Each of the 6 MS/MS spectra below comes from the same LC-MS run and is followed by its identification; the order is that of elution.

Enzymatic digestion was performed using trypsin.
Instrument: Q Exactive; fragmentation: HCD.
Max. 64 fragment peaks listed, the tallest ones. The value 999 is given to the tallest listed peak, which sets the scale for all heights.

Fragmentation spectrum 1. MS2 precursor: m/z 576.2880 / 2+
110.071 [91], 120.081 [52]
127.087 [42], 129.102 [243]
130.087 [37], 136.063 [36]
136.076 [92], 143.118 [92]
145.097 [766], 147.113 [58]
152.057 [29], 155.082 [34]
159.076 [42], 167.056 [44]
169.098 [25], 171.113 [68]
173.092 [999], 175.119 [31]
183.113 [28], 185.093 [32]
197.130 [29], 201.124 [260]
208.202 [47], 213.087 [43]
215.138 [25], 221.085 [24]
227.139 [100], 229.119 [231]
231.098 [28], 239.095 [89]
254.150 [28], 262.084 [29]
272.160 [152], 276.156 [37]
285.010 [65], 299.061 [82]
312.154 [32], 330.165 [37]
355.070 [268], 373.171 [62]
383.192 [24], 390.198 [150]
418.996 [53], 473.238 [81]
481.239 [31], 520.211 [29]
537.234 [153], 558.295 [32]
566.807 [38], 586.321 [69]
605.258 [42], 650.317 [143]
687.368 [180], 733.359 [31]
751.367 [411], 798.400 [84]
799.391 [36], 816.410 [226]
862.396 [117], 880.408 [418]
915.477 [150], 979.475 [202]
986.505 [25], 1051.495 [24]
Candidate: TAVETLM(ox)NEK, high, 99%
Molecular formula: C47H82N12O19S
Intensity explained: 79%
Backbone bonds with an ion: 8 of 9
Matched peaks:
m/z 147.11: y1
m/z 276.16: y2
m/z 390.20: y3
m/z 537.23: y4
m/z 650.32: y5
m/z 751.37: y6
m/z 880.41: y7
m/z 979.48: y8
m/z 173.09: b2
m/z 272.16: b3
m/z 129.10: y1-H2O
m/z 130.09: y1-NH3
m/z 373.17: y3-NH3
m/z 473.24: y4-CH4SO
m/z 520.21: y4-NH3
m/z 586.32: y5-CH4SO
m/z 687.37: y6-CH4SO
m/z 733.36: y6-H2O
m/z 816.41: y7-CH4SO
m/z 862.40: y7-H2O
m/z 915.48: y8-CH4SO
m/z 481.24: y8-H2O++
m/z 155.08: b2-H2O
m/z 254.15: b3-H2O
m/z 383.19: b4-H2O
m/z 145.10: a2
m/z 143.12: int(AV-CO)
m/z 171.11: int(AV)
m/z 197.13: int(TL-H2O)
m/z 201.12: int(VE-CO)
m/z 213.09: int(ET-H2O)
m/z 215.14: int(TL)
m/z 229.12: int(VE)
m/z 231.10: int(ET)
m/z 262.08: int(M(ox)N)
m/z 312.15: int(VET-H2O)
m/z 330.17: int(VET)

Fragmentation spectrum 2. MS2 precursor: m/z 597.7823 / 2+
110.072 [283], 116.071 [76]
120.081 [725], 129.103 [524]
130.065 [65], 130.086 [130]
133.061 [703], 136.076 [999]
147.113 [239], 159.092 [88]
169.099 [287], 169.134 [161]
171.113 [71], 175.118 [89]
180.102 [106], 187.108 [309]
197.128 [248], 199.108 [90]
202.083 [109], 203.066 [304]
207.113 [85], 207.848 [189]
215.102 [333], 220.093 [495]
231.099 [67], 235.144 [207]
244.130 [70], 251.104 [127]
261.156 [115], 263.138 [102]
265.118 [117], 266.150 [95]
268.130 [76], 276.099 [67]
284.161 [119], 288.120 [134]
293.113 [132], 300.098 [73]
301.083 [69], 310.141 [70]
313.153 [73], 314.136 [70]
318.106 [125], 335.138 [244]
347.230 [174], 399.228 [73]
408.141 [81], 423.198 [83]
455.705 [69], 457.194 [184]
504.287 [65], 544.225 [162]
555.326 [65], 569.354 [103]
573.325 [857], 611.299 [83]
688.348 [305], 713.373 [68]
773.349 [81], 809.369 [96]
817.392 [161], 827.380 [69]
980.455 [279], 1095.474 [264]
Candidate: VDYEDPESLK, high, 99%
Molecular formula: C52H79N11O21
Intensity explained: 39%
Backbone bonds with an ion: 7 of 9
Matched peaks:
m/z 147.11: y1
m/z 347.23: y3
m/z 573.33: y5
m/z 688.35: y6
m/z 817.39: y7
m/z 980.46: y8
m/z 1095.47: y9
m/z 215.10: b2
m/z 129.10: y1-H2O
m/z 130.09: y1-NH3
m/z 187.11: a2
m/z 314.14: int(PES)
m/z 408.14: int(DYE)
m/z 136.08: imm(Y)

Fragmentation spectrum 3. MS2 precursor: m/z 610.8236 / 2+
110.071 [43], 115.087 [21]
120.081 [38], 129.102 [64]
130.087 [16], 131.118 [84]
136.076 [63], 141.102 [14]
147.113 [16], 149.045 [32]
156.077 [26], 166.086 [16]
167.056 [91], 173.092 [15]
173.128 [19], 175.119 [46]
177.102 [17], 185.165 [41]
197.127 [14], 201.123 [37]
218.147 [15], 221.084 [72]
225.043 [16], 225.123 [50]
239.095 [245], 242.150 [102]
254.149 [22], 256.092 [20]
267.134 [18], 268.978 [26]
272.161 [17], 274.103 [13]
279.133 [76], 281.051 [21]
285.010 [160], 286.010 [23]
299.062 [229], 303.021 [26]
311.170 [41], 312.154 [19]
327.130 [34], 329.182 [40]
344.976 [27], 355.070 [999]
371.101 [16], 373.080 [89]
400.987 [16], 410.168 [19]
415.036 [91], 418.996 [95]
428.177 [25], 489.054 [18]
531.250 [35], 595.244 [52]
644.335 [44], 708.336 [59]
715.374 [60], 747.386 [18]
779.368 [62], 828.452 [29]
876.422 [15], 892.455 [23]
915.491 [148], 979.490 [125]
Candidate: LQSLAIAM(ox)SDR, high, 99%
Molecular formula: C50H89N15O18S
Intensity explained: 23%
Backbone bonds with an ion: 6 of 10
Source protein: Eukaryotic translation initiation factor 3 subunit C (NIP1, A0A366PA69)
Matched peaks:
m/z 175.12: y1
m/z 595.24: y5
m/z 708.34: y6
m/z 779.37: y7
m/z 892.46: y8
m/z 979.49: y9
m/z 242.15: b2
m/z 329.18: b3
m/z 531.25: y5-CH4SO
m/z 644.34: y6-CH4SO
m/z 715.37: y7-CH4SO
m/z 828.45: y8-CH4SO
m/z 915.49: y9-CH4SO
m/z 225.12: b2-NH3
m/z 311.17: b3-H2O
m/z 312.15: b3-NH3

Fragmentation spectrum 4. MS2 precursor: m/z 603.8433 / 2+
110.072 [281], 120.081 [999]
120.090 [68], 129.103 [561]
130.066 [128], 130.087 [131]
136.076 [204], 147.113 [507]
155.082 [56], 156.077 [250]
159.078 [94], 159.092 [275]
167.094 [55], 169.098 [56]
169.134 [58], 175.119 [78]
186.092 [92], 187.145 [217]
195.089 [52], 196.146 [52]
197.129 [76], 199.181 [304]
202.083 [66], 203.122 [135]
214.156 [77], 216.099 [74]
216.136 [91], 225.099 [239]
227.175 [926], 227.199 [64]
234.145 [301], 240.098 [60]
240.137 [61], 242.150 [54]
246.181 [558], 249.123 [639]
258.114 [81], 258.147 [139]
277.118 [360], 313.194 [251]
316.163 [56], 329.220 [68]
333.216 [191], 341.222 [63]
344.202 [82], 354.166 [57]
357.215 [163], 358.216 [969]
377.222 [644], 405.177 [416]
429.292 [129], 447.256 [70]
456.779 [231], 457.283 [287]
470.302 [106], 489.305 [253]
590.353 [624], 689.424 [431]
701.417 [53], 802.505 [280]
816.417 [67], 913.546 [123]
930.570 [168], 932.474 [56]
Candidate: FEQLVTGVVSK, high, 99%
Molecular formula: C55H91N13O17
Intensity explained: 48%
Backbone bonds with an ion: 8 of 10
Source protein: Importin N-terminal domain-containing protein (BJF96_g6215, A0A2J8FCX7)
Matched peaks:
m/z 147.11: y1
m/z 234.15: y2
m/z 333.22: y3
m/z 489.31: y5
m/z 590.35: y6
m/z 689.42: y7
m/z 802.51: y8
m/z 930.57: y9
m/z 277.12: b2
m/z 405.18: b3
m/z 129.10: y1-H2O
m/z 130.09: y1-NH3
m/z 216.14: y2-H2O
m/z 913.55: y9-NH3
m/z 456.78: y9-H2O++
m/z 249.12: a2
m/z 159.08: int(TG)
m/z 214.16: int(QL-CO)
m/z 240.14: int(VTG-H2O)
m/z 242.15: int(QL)
m/z 258.15: int(VTG)
m/z 341.22: int(QLV)
m/z 357.22: int(VTGV)
m/z 120.08: imm(F)

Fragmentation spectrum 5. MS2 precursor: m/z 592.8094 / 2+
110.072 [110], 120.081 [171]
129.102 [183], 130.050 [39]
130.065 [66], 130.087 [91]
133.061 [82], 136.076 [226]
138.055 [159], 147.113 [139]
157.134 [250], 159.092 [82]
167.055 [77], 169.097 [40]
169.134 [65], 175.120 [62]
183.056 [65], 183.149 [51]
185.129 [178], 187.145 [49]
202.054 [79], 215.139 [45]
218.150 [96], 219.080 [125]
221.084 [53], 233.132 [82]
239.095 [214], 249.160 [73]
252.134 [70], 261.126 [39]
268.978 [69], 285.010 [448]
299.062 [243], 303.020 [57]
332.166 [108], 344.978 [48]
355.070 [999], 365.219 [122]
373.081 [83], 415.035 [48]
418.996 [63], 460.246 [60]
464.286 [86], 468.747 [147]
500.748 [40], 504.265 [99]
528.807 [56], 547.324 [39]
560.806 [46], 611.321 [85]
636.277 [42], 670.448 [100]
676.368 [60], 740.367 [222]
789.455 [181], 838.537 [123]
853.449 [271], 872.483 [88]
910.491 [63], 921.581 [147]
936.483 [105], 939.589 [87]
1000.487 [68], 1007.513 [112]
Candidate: IAM(ox)LEM(ox)VFAK, high, 99%
Molecular formula: C53H89N11O15S2
Intensity explained: 35%
Backbone bonds with an ion: 8 of 9
Matched peaks:
m/z 147.11: y1
m/z 218.15: y2
m/z 365.22: y3
m/z 464.29: y4
m/z 611.32: y5
m/z 740.37: y6
m/z 853.45: y7
m/z 1000.49: y8
m/z 500.75: y8++
m/z 185.13: b2
m/z 332.17: b3
m/z 129.10: y1-H2O
m/z 130.09: y1-NH3
m/z 547.32: y5-CH4SO
m/z 676.37: y6-CH4SO
m/z 789.46: y7-CH4SO
m/z 936.48: y8-CH4SO
m/z 468.75: y8-CH4SO++
m/z 157.13: a2
m/z 560.81: prec-CH4SO++
m/z 120.08: imm(F)

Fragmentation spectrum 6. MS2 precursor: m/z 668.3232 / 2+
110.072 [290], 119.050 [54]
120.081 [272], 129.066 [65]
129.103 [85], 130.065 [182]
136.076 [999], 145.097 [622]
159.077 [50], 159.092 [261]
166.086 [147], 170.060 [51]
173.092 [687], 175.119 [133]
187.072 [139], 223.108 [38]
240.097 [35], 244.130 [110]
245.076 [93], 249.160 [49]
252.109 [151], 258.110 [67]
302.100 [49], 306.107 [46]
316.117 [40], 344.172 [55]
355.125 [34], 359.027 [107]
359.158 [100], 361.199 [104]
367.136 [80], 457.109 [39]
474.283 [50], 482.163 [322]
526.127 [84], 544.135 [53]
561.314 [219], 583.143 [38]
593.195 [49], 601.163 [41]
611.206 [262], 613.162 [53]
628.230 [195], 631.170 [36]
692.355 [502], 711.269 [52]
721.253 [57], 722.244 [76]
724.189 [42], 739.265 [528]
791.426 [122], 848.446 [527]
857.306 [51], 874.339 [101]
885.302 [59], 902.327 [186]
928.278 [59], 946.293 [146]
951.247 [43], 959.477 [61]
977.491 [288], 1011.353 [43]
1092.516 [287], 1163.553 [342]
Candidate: TAADEGVMSLWR, high, 99%
Molecular formula: C57H90N16O19S
Intensity explained: 48%
Backbone bonds with an ion: 10 of 11
Source protein: ADP/ATP translocase (BJF96_g4084, A0A2J8CXR0)
Matched peaks:
m/z 175.12: y1
m/z 361.20: y2
m/z 474.28: y3
m/z 561.31: y4
m/z 692.36: y5
m/z 791.43: y6
m/z 848.45: y7
m/z 977.49: y8
m/z 1092.52: y9
m/z 1163.55: y10
m/z 173.09: b2
m/z 244.13: b3
m/z 359.16: b4
m/z 344.17: y2-NH3
m/z 959.48: y8-H2O
m/z 145.10: a2
m/z 159.08: int(AD-CO)
m/z 187.07: int(AD)
m/z 245.08: int(DE)
m/z 258.11: int(AAD)
m/z 302.10: int(DEG)
m/z 316.12: int(ADE)
m/z 159.09: imm(W)